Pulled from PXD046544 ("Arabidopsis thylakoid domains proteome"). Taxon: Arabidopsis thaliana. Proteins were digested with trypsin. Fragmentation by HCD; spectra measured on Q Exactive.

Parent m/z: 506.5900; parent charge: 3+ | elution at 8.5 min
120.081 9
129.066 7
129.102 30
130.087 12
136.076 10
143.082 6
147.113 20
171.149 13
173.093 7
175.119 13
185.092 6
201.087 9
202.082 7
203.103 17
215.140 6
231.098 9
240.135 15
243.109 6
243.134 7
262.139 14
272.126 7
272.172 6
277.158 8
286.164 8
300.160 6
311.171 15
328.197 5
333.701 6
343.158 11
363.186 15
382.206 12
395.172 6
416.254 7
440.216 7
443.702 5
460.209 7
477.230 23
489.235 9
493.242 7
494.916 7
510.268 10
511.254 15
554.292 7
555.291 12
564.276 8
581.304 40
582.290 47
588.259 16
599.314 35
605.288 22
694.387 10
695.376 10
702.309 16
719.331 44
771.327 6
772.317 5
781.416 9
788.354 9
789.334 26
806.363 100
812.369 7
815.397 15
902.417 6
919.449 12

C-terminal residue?
Lysine, written K.

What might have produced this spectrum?
QKAEAALSNQNTDK (99%)

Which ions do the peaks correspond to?
b2-H2O++	120.081
y1-H2O	129.102
y1-NH3	130.087
AA internal	143.082
y1	147.113
y3-H2O++	173.093
AE internal	201.087
SN internal	202.082
b2-NH3	240.135
NQ internal	243.109
y2	262.139
AEA internal	272.126
b6++	300.160
b3-NH3	311.171
b3	328.197
AEAA internal	343.158
y3	363.186
y7-NH3++	395.172
b4-NH3	440.216
y4	477.230
b5-H2O	510.268
b5-NH3	511.254
b6-H2O	581.304
b6-NH3	582.290
y5-NH3	588.259
b6	599.314
y5	605.288
b7-H2O	694.387
b7-NH3	695.376
y6-NH3	702.309
y6	719.331
b8-H2O	781.416
y7-H2O	788.354
y7-NH3	789.334
y7	806.363
y8-NH3	902.417
y8	919.449

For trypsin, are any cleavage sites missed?
The missed-cleavage count is 1, with no cut after K2.

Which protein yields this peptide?
ALBINO3-like protein 1, chloroplastic (ALB4, Q9FYL3), residues 418 to 431.

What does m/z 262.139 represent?
Assignment for m/z 262.139: y2, i.e. the last 2 residues (DK), charge 1+.

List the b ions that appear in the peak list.
b3 and b6.